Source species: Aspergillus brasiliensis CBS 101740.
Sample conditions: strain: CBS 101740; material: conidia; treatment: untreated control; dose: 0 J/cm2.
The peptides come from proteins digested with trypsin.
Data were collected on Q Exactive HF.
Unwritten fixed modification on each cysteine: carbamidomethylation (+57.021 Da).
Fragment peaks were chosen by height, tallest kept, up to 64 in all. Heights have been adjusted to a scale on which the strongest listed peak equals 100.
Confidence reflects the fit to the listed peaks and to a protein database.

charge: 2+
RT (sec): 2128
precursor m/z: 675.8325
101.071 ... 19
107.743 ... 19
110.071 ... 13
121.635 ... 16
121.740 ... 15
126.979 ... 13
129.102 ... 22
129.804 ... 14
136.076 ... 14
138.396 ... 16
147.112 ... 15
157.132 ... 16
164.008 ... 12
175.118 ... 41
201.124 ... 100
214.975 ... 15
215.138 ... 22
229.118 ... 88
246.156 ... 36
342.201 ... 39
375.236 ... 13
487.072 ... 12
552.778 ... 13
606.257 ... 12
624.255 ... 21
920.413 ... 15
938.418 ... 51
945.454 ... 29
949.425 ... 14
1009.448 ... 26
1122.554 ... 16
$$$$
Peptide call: DILASQVQDM[+15.9949]SK
Certainty: high, 90%
Other contenders: none
Error: +0.6 ppm; Matched intensity: 61%; Species: Aspergillus brasiliensis; Precursor neutral mass: 1349.650 Da
Assigned peaks: immonium Q 101.071 | y1-H2O 129.102 | y1 147.112 | a2 201.124 | b2 229.118 | b3 342.201 | y10-H2O^2+ 552.778 | y5-H2O 606.257 | y5 624.255 | y8-H2O 920.413 | y8 938.418 | y9-CH4SO 945.454 | y9 1009.448 | y10 1122.554